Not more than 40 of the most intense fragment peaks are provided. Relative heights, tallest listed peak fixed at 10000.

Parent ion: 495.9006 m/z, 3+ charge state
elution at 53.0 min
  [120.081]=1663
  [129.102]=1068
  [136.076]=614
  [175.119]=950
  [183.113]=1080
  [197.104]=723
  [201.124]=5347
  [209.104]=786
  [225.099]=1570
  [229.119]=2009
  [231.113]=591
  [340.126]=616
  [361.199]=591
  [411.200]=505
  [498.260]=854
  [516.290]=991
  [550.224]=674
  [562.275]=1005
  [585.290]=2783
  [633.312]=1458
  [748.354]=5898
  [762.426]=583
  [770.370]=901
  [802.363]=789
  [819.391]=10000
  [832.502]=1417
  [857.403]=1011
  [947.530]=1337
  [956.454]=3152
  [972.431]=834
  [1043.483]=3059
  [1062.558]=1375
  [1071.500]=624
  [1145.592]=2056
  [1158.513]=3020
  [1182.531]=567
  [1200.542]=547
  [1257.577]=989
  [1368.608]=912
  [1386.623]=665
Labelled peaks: 361.20 -> y2 +RW | 498.26 -> y3 +H | 585.29 -> y4 +S | 748.35 -> y5 +Y | 819.39 -> y6 +A | 956.45 -> y7 +H | 1043.48 -> y8 +S | 1158.51 -> y9 +D | 1257.58 -> y10 +V | 1386.62 -> y11 +E | 229.12 -> b2 +VE | 802.36 -> y6-NH3 | 1368.61 -> y11-H2O | 201.12 -> a2 | 197.10 -> int SH-CO | 209.10 -> int HA | 225.10 -> int SH | 340.13 -> int DSH | 136.08 -> imm. Y
Possible sequences:
  VEVDSHAYSHRW	high
Mods: none
Molecular formula: C66H92N20O20
Bond coverage: 10 of 11
Protein: Plexin domain-containing protein 2 (PLXDC2, Q6UX71)
Organism: Homo sapiens
Observed mass: 1484.680 Da
Residues whose order the peaks leave open: R11-W12

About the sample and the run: Sample origin: Homo sapiens. The spectra come from peptides that were not subjected to protease digestion. Measurements were performed with orbitrap as the instrument.